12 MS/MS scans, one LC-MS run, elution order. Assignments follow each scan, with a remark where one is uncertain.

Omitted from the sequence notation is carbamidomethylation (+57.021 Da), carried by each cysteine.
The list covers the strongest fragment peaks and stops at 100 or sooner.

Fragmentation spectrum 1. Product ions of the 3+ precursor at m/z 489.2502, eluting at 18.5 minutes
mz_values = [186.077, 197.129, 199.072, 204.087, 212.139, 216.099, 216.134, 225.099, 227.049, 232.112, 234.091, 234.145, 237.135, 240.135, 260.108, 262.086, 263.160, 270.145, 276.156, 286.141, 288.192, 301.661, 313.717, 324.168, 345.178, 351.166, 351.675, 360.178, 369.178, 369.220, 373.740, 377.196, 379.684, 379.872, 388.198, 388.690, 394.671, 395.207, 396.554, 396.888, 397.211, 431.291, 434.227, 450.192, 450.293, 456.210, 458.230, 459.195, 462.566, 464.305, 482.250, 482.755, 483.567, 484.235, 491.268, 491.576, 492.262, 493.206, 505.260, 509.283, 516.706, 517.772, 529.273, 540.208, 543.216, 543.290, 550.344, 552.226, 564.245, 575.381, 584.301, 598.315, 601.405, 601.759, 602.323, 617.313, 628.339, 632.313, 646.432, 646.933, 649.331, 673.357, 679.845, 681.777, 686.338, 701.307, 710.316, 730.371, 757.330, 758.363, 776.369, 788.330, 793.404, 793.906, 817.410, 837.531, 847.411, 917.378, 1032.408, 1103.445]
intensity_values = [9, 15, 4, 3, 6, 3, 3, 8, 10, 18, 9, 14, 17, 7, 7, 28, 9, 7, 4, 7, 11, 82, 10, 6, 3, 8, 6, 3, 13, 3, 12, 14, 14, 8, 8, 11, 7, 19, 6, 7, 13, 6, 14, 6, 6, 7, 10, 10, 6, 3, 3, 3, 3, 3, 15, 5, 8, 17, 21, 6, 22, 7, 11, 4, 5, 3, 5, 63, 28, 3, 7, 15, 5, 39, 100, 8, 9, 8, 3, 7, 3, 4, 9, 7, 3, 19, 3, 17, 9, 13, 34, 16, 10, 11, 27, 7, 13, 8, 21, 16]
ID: VHSAPR[Deamidated]SGAPAAESK
Chance of being right: 90%
PTMs: citrullination on R6; Calculated mass: 1464.7321 Da; Error: -2.3 ppm; Explained intensity: 40%; Bond coverage: 11 of 14; Organism: Homo sapiens; Order not shown by the fragments: V1-H2, A12-E13, S14-K15
Fragment matches:
y6: 602.323
y6^2+: 301.661
b8-17: 776.369
y9: 817.410
y5: 505.260
b4: 395.207
y8: 730.371
b2: 237.135
y2: 234.145
b4-18: 377.196
y4: 434.227
internal PAAE: 369.178
b9-17: 847.411
b8-17^2+: 388.690
b8: 793.404
b6-17: 632.313
b5: 492.262
b8-18^2+: 388.198
y6-18: 584.301
internal PAAES: 456.210
internal APA: 240.135
b3: 324.168
y7: 673.357
b7-17^2+: 360.178
internal SGA: 216.099
y3-18: 345.178
precursor-17^3+: 483.567
b6: 649.331
y2-18: 216.134

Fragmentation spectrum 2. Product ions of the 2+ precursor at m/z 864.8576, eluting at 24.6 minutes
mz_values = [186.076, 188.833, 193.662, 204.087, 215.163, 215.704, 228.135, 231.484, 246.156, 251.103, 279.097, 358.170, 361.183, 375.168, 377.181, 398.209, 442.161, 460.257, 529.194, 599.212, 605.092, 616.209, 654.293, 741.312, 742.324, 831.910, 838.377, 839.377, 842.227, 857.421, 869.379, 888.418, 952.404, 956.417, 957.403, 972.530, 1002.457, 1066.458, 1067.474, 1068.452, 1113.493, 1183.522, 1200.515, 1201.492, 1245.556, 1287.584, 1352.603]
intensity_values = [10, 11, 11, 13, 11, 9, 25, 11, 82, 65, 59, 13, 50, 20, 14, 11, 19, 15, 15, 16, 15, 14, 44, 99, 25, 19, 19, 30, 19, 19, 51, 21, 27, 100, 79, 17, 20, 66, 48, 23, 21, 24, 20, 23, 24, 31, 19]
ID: DYYSSR[Deamidated]SQSGGYSDR
Chance of being right: 99%
PTMs: citrullination on R6; Calculated mass: 1727.7023 Da; Error: -1.0 ppm; Explained intensity: 36%; Bond coverage: 9 of 14; Organism: Homo sapiens; Order not shown by the fragments: D1-Y2, G10-Y12, S13-R15
Fragment matches:
y9: 956.417
y7: 741.312
a2: 251.103
b2: 279.097
y8: 869.379
y6: 654.293
y10: 1113.493
y11: 1200.515
b3: 442.161
b4: 529.194
y3: 377.181

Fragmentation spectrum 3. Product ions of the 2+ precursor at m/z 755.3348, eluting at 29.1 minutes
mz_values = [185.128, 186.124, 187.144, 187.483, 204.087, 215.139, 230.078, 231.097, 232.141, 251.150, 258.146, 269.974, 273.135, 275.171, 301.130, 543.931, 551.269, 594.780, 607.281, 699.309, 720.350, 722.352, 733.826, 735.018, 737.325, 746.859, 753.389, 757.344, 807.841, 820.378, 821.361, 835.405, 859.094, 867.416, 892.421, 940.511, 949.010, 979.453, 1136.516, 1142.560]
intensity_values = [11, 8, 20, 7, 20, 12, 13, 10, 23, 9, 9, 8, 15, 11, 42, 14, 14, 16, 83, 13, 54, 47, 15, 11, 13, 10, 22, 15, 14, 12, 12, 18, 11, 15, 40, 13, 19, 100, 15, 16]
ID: DNGSRSGDLPYDGR at M+1
Chance of being right: 35%
Not ruled out: DN[Deamidated]GSRSGDLPYDGR (confidence 20%)
Deamidation and a 13C precursor both add about 1 Da.
Fragment matches, assuming the first:
y9: 979.453
y5: 607.281
y8: 892.421
y2: 232.141
y7: 835.405
b2: 230.078

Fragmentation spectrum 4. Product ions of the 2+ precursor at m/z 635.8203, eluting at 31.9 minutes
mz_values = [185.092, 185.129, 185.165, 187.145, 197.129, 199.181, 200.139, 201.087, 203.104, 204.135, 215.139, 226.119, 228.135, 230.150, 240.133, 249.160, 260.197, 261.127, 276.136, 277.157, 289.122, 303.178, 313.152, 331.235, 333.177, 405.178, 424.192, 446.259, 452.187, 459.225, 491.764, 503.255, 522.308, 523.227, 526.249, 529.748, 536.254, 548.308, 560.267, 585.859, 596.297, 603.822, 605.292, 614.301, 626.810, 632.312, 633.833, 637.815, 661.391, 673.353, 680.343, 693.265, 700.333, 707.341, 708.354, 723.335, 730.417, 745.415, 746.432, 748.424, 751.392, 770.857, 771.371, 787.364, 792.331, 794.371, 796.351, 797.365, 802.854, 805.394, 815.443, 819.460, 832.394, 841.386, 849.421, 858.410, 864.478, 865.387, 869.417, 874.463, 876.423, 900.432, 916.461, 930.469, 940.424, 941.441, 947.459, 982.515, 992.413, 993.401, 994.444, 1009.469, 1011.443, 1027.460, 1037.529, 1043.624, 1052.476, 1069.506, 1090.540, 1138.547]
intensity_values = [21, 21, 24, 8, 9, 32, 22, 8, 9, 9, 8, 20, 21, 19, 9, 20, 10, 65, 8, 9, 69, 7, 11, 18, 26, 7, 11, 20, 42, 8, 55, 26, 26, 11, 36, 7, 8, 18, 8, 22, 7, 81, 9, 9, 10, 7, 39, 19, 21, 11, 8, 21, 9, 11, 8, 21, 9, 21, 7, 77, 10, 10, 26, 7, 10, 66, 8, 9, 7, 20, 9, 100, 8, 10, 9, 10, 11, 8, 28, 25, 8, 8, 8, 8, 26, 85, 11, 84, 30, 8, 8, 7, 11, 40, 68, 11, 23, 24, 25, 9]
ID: [Formyl]-M[Oxidation]IYASSKDAIK
Chance of being right: 90%
PTMs: formylation on the N-terminus and oxidation on M1; Calculated mass: 1269.6275 Da; Error: -1.1 ppm; Explained intensity: 36%; Bond coverage: 8 of 10; Order not shown by the fragments: S6-K7, I10-K11
Fragment matches:
y8: 819.460
y9: 982.515
precursor-64^2+: 603.822
y7: 748.424
b2: 289.122
a2: 261.127
y9^2+: 491.764
b3: 452.187
b8: 940.424
y6: 661.391
y4: 446.259
y3: 331.235
y10^2+: 548.308
b4: 523.227
b9: 1011.443
a3: 424.192
precursor-18^2+: 626.810
y2: 260.197
y7-18: 730.417
b4-64: 459.225

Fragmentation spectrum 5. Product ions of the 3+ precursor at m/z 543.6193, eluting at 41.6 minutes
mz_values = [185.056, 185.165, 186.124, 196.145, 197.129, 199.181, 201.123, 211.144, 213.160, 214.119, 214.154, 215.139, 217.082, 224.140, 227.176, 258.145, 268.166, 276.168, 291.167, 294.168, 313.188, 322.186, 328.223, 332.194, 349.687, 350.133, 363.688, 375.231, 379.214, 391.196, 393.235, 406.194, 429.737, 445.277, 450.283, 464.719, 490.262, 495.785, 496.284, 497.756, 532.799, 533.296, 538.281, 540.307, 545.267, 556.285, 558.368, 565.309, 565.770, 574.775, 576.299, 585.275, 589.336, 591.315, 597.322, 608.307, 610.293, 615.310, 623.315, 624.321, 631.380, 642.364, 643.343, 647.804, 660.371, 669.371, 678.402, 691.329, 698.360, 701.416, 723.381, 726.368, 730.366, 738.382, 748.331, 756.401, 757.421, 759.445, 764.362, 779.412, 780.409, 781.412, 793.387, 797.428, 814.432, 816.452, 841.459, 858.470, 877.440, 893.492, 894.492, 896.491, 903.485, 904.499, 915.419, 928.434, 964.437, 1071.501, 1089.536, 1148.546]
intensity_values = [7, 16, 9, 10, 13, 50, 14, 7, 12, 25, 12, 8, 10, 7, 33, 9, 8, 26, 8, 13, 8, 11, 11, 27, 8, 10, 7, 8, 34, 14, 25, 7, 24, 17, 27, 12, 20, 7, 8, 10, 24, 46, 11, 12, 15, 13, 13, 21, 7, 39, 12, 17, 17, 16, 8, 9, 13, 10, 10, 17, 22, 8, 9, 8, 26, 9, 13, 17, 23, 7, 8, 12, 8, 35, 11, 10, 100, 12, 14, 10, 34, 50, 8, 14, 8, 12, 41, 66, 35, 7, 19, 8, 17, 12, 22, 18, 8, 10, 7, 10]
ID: RHVFGESDE[Methyl]LIGQK
Chance of being right: 90%
PTMs: methylation on E9; Calculated mass: 1627.8318 Da; Error: +2.6 ppm; Explained intensity: 15%; Bond coverage: 10 of 13; Organism: Homo sapiens; Order not shown by the fragments: R1-H2, G12-K14
Fragment matches:
y3: 332.194
b3: 393.235
b8: 928.434
y4: 445.277
y8: 903.485
y10^2+: 545.267
y11-17^2+: 610.293
y5: 558.368
b2: 294.168
y7: 816.452
b8^2+: 464.719
b6: 726.368
b4: 540.307
b9: 1071.501
y2-17: 258.145
b5: 597.322
b3-18: 375.231
y6: 701.416
y10: 1089.536
b6^2+: 363.688

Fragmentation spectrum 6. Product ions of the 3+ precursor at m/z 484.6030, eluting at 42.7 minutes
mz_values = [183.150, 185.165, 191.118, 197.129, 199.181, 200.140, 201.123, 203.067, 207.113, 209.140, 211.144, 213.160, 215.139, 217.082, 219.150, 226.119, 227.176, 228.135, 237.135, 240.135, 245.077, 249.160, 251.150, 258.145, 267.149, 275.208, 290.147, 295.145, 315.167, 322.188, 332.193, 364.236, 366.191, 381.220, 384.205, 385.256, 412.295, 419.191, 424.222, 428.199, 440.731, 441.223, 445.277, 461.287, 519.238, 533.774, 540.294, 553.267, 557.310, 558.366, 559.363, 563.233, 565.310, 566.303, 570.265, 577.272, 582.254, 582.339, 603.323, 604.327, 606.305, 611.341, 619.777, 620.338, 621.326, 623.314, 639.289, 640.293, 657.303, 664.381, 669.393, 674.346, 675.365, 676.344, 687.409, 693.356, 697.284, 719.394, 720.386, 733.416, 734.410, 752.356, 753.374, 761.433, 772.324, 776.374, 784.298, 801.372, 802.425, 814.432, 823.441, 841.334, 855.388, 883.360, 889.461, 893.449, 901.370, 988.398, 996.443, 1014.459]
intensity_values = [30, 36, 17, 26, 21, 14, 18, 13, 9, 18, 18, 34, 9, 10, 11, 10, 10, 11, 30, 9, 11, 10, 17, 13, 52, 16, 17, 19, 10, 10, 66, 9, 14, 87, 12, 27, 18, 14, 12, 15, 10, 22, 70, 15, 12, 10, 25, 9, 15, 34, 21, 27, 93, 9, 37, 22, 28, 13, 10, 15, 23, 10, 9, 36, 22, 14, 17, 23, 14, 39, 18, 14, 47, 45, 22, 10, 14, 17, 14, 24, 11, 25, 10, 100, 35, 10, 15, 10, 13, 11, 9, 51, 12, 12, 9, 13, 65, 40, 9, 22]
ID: KAVLFCLSE[Methyl]DKK
Chance of being right: 35%
Not ruled out: KAVLFCLSED[Methyl]KK (confidence 5%)
The doubt is over which residue is modified.
Fragment matches, assuming the first:
y4^2+: 267.149
y6: 733.416
b5: 559.363
b4: 412.295
b6: 719.394
y2: 275.208
b2: 200.140
y7: 893.449
y4-18^2+: 258.145

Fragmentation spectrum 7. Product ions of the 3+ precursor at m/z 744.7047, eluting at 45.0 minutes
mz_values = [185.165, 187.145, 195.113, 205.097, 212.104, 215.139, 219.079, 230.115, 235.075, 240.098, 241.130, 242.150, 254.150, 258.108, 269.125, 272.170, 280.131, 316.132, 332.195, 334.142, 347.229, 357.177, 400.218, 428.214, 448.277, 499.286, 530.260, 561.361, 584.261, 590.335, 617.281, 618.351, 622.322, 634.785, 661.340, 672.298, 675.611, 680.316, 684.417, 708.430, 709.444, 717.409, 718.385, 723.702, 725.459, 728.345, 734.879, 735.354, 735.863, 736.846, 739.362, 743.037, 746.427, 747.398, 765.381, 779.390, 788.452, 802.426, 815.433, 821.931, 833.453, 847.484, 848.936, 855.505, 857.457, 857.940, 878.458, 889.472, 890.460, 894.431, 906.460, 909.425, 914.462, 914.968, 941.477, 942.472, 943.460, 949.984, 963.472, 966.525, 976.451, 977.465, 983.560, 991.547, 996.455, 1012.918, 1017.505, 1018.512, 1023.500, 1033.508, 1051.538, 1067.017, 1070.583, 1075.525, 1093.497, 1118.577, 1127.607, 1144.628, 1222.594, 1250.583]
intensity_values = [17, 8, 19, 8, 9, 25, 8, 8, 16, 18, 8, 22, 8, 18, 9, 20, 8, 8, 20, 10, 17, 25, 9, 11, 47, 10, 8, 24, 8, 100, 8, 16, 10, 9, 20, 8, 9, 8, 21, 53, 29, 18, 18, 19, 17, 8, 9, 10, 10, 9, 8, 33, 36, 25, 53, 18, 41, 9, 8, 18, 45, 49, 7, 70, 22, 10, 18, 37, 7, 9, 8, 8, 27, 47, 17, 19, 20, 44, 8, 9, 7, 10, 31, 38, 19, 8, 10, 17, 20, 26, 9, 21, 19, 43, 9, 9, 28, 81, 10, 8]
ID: VSM[Oxidation]ANAGKDTNGSQFFITTVK
Chance of being right: 99%
PTMs: oxidation on M3; Calculated mass: 2231.0892 Da; Error: +1.4 ppm; Explained intensity: 27%; Bond coverage: 14 of 20; Organism: Homo sapiens; Order not shown by the fragments: G7-N11, T19-K21
Fragment matches:
y7: 855.505
y6: 708.430
y4: 448.277
y17^2+ isotope: 914.968
y18^2+: 949.984
y8: 983.560
y10: 1127.607
y17^2+: 914.462
y5: 561.361
y16^2+: 857.457
y20^2+: 1067.017
y19^2+: 1023.500
y9: 1070.583
y15^2+: 821.931
y3: 347.229
y18-17^2+: 941.477
b3: 334.142
y8-17: 966.525
b3-18: 316.132
y16-17^2+: 848.936

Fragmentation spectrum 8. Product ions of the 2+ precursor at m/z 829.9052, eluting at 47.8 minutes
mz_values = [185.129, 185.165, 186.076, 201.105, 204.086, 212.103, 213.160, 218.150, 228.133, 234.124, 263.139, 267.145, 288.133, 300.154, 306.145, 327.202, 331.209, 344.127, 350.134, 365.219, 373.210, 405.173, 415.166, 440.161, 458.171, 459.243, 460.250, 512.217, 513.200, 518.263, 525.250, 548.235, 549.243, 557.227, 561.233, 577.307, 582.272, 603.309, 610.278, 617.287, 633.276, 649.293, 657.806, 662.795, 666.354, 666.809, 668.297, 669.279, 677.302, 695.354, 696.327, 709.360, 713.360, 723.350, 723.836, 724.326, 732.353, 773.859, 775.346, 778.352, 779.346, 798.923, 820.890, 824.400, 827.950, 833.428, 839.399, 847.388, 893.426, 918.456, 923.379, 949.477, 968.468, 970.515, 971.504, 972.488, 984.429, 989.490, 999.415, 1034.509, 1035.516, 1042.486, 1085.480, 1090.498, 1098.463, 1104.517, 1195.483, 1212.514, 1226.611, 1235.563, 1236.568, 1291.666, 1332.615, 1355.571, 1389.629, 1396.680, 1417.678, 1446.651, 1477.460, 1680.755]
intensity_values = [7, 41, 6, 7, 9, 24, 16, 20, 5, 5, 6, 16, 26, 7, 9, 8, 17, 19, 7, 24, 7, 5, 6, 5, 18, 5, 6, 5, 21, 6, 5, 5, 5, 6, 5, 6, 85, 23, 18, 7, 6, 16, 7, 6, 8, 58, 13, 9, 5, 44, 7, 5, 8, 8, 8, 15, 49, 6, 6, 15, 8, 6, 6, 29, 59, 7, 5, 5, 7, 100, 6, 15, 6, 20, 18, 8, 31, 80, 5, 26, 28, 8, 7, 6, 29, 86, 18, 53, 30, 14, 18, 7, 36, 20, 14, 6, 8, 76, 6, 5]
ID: LVGGPMDASVEE[Methyl]EGVR
Chance of being right: 85%
Not ruled out: LVGGPMDASVEEE[Methyl]GVR (confidence 5%)
The doubt is over which residue is modified.
PTMs: methylation on E12; Calculated mass: 1657.7981 Da; Error: -1.4 ppm; Explained intensity: 41%; Bond coverage: 11 of 15; Organism: Homo sapiens; Order not shown by the fragments: L1-V2, S9-V10, G14-R16
Fragment matches, assuming the first:
y8: 918.456
y10: 1104.517
y9: 989.490
y14: 1446.651
y12^2+: 666.809
y6: 732.353
a2: 185.165
y12: 1332.615
internal GGP: 212.103
y5: 603.309
internal PMD: 344.127
y11 isotope: 1236.568
y3: 331.209
b2: 213.160
y11: 1235.563
y13: 1389.629
y14^2+: 723.836
b4: 327.202
b8-18: 723.350
y12-18^2+: 657.806
precursor-18^2+: 820.890
y4: 460.250
internal PMDA: 415.166

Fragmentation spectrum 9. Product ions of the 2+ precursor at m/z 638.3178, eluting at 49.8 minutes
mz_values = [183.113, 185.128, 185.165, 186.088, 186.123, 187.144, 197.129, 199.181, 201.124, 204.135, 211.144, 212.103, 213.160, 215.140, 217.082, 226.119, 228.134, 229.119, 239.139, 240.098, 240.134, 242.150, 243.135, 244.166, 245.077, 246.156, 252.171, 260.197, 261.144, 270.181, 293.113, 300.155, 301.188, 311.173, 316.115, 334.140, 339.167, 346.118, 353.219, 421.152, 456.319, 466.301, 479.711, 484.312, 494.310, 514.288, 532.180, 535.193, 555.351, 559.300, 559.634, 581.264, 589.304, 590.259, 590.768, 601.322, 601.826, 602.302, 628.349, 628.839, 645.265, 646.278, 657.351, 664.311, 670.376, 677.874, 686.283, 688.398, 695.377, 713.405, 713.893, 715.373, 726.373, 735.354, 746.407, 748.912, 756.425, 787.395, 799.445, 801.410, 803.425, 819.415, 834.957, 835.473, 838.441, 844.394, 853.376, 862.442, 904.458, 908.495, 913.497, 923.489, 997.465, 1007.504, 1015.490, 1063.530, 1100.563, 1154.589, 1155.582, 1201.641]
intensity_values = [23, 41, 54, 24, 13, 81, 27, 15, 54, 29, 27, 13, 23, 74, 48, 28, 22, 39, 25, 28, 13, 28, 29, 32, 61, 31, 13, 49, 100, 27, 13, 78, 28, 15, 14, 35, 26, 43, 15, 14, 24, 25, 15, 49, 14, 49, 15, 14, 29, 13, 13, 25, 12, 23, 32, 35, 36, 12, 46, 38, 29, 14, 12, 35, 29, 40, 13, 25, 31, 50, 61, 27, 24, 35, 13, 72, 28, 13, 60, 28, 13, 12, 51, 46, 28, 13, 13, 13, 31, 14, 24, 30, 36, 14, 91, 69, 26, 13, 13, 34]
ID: K[Formyl]ITIADCGQLE
Chance of being right: 30%
Not ruled out: [Formyl]-KITIADCGQLE (confidence 10%)
The doubt is over which residue is modified.
Fragment matches, assuming the first:
y2: 261.144
b9: 1015.490
b4: 484.312
b9-18: 997.465
b5: 555.351
y2-18: 243.135
b6: 670.376
b2: 270.181
b4-18: 466.301
a4: 456.319
b3-18: 353.219
b2-18: 252.171

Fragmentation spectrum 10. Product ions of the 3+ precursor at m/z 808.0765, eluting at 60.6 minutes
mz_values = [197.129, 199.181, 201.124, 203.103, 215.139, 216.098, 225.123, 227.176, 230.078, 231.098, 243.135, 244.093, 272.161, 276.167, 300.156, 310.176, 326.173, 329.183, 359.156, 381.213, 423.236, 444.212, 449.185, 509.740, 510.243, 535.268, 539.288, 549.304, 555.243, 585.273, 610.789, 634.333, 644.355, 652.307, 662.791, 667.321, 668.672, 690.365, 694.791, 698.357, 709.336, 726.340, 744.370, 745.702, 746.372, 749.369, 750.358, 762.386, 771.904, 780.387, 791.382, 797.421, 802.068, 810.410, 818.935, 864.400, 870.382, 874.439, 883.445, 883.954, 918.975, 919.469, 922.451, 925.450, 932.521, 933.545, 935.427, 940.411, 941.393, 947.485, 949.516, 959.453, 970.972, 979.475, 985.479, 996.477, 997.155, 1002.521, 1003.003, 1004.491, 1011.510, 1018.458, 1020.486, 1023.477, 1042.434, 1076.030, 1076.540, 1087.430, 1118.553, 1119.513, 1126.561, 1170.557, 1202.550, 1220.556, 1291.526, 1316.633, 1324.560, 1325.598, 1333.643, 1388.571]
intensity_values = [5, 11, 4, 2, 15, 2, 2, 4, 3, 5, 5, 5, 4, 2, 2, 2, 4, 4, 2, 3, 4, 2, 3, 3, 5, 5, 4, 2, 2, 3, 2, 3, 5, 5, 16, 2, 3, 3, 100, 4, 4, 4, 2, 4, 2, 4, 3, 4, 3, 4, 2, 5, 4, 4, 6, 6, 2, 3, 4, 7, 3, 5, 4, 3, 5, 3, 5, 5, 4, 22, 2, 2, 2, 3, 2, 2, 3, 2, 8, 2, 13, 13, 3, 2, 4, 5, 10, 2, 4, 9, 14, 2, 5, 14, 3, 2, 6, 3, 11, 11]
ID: AVTEQGAELSNEERN[Deamidated]LLSVAYK
Chance of being right: 45%
Not ruled out: AVTEQGAELSN[Deamidated]EERNLLSVAYK (confidence 40%)
The doubt is over which residue is modified.
Organism: Homo sapiens
Fragment matches, assuming the first:
y17^2+: 947.485
y20^2+: 1126.561
y18^2+: 1011.510
y19^2+ isotope: 1076.540
y18-17^2+: 1003.003
y14^2+: 818.935
y19^2+: 1076.030
y16^2+ isotope: 919.469
y13^2+: 762.386
y15^2+: 883.445
y14-17^2+: 810.410
b3: 272.161
precursor-18^3+: 802.068
y15-18^2+: 874.439
y3: 381.213
y16^2+: 918.975
y5-18: 549.304
y18-18^2+: 1002.521
y2: 310.176

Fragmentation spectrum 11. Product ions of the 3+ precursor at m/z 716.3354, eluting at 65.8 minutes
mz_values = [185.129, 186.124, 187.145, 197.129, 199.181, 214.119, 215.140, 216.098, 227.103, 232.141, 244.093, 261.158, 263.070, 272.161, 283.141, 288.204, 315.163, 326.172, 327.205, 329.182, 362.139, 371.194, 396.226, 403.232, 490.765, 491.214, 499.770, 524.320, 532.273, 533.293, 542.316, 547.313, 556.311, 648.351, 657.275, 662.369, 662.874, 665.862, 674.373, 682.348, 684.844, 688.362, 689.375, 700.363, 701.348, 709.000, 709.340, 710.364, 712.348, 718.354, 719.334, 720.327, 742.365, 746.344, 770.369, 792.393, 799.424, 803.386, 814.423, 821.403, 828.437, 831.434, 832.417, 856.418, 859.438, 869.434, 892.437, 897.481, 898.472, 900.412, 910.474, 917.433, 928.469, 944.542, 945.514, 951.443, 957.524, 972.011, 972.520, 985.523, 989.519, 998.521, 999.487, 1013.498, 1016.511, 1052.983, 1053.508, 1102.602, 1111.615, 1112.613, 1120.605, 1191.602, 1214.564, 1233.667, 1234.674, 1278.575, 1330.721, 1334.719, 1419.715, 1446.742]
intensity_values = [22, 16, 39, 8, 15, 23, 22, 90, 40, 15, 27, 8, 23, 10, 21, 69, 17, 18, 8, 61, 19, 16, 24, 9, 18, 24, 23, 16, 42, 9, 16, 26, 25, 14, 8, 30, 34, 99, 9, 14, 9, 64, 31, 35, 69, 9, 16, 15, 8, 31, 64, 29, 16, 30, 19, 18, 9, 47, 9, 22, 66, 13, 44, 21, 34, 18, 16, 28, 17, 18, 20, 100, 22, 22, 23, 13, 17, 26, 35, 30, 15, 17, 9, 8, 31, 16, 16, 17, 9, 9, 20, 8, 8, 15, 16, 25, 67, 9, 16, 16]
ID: DQQE[Methyl]AALVDM[Oxidation]VNDGVEDLR
Chance of being right: 85%
PTMs: methylation on E4 and oxidation on M10; Calculated mass: 2145.9848 Da; Error: -0.2 ppm; Explained intensity: 24%; Bond coverage: 11 of 18; Organism: Homo sapiens; Order not shown by the fragments: D1-Q2, Q3-A6, D9-M10, G14-V15, L18-R19
Fragment matches:
y8: 917.433
a2: 216.098
y2: 288.204
y6: 688.362
y7: 803.386
y4: 532.273
y9: 1016.511
b2: 244.093
y11: 1278.575
b7: 770.369
internal VDM[Oxidation]: 362.139
b8: 869.434
y8-17: 900.412
y9-17: 999.487
y3: 403.232
y11-64: 1214.564
b6: 657.275

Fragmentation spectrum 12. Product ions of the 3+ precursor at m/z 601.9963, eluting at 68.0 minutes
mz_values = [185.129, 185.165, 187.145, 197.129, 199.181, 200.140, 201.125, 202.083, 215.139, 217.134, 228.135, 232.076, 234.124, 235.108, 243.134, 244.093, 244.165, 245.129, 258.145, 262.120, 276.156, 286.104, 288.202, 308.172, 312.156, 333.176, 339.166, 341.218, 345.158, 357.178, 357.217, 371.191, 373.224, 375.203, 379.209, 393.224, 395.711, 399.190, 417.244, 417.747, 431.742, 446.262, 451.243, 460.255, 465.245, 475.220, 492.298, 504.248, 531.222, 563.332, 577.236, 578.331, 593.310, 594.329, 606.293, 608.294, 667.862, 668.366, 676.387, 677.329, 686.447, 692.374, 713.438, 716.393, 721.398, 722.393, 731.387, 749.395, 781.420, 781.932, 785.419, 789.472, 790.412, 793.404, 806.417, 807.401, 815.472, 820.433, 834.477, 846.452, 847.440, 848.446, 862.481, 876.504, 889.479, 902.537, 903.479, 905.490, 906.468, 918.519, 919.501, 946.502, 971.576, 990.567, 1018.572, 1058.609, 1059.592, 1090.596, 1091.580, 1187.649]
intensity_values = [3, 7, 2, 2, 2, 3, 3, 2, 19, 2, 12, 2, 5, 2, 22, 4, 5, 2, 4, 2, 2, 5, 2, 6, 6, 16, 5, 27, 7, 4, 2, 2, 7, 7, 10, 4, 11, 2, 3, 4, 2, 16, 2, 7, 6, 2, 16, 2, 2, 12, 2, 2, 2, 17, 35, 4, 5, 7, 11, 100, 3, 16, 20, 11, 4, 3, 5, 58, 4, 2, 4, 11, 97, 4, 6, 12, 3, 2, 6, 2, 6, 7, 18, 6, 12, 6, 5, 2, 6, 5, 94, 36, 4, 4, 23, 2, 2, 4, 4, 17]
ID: IEINFPAE[Methyl]YPFKPPK
Chance of being right: 90%
PTMs: methylation on E8; Calculated mass: 1802.9607 Da; Error: +3.5 ppm; Explained intensity: 16%; Bond coverage: 9 of 14; Organism: Homo sapiens; Order not shown by the fragments: I1-E2, I3-N4, P10-K12, P14-K15
Fragment matches:
y3: 341.218
b2: 243.134
y6: 713.438
a2: 215.139
y10^2+: 594.329
y10: 1187.649
y11^2+ isotope: 668.366
y7: 876.504
y2: 244.165
y11^2+: 667.862
y13^2+: 781.420
y9: 1090.596
b7: 785.419
y6^2+: 357.217
b14-18^2+: 820.433

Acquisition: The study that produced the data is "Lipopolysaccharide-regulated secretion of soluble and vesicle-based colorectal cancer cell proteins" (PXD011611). The origin of the sample is Homo sapiens. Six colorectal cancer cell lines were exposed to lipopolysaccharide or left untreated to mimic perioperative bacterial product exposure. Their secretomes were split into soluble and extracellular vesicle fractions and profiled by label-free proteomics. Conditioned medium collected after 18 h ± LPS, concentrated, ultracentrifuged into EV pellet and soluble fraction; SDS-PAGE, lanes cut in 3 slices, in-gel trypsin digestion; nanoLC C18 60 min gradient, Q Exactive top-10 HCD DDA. Digestion was done with trypsin. Note that the data were acquired on Q Exactive with HCD fragmentation.